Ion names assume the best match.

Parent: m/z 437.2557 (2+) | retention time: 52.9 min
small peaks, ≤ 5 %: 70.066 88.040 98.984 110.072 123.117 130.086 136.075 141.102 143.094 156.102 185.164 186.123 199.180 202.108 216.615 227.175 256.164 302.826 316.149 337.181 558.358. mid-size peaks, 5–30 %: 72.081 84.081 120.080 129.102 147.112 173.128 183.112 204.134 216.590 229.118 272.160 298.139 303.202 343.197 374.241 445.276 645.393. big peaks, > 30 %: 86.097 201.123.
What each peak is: 147.112: y1 +K; 204.134: y2 +G; 303.202: y3 +V; 374.241: y4 +A; 445.276: y5 +A; 558.358: y6 +I; 645.393: y7 +S; 229.118: b2 +DL; 316.149: b3 +S; 129.102: y1-H2O; 130.086: y1-NH3; 186.123: y2-H2O; 298.139: b3-H2O; 88.040: a1; 201.123: a2; 256.164: int(IAA); 272.160: int(SIA); 343.197: int(SIAA); 72.081: imm V; 84.081: imm K-NH3; 86.097: imm L/I
Best hit: DLSIAAVGK
ID confidence: 0.99
Mass error: +0.1 ppm
Intensity explained: 79%
Cleavages seen: 7 of 8
Protein: Paired amphipathic helix protein Sin3b (Sin3b, Q62141)
Location: 284-292
Protein's organism: Mus musculus
Measured neutral mass: 872.497 Da

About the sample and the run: This one is from Mus musculus. Conditions of this sample: strain: NRAS-mutated mouse melanoma cells; material: cultured melanoma cells; medium: HAM F-12 with 10% fetal bovine serum; extract: anti-ARAF immunoprecipitation, on-bead tryptic digest. Proteins were proteolysed with trypsin. Instrument used: Q Exactive HF-X. Fragmentation used: HCD.